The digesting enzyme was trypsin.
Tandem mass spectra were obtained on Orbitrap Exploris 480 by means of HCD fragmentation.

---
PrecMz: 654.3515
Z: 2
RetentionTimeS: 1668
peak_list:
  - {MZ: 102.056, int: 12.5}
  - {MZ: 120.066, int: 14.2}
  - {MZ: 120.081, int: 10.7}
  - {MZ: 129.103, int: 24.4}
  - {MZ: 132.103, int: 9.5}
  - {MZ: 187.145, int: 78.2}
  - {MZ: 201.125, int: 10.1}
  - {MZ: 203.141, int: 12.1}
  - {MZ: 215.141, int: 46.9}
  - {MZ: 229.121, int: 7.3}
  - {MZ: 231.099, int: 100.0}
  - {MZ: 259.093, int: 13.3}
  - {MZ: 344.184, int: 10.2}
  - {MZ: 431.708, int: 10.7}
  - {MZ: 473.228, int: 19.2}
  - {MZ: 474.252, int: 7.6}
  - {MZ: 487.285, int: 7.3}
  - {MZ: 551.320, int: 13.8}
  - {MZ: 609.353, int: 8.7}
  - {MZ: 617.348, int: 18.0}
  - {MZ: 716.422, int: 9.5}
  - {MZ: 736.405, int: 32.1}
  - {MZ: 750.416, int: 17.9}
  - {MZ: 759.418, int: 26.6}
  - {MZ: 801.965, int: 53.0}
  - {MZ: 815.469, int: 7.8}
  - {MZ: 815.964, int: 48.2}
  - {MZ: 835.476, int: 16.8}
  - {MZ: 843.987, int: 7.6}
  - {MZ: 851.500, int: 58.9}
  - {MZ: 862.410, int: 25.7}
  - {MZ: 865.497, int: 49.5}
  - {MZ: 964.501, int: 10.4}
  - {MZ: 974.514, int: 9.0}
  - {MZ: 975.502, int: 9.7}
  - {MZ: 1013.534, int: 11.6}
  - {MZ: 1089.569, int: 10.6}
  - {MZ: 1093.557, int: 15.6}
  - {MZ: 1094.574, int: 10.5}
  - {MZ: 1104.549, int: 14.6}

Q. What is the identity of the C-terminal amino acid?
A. T, that is, threonine.

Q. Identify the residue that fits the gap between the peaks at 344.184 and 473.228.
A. The two peaks differ by 129.044; this matches glutamate (E), residue mass 129.043.

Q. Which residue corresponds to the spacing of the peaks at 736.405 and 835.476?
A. The observed gap, 99.071, agrees with the residue mass of valine (V), 99.068.

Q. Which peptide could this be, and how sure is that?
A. TLEEVGQKFGVT, 99%

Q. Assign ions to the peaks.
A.
mz,ion
120.07,y1
551.32,y5
736.41,y7
835.48,y8
1093.56,y10
215.14,b2
344.18,b3
473.23,b4
1089.57,b10
102.06,y1-H2O
201.13,y2-H2O
474.25,y9-NH3 2+
187.15,a2
120.08,imm(F)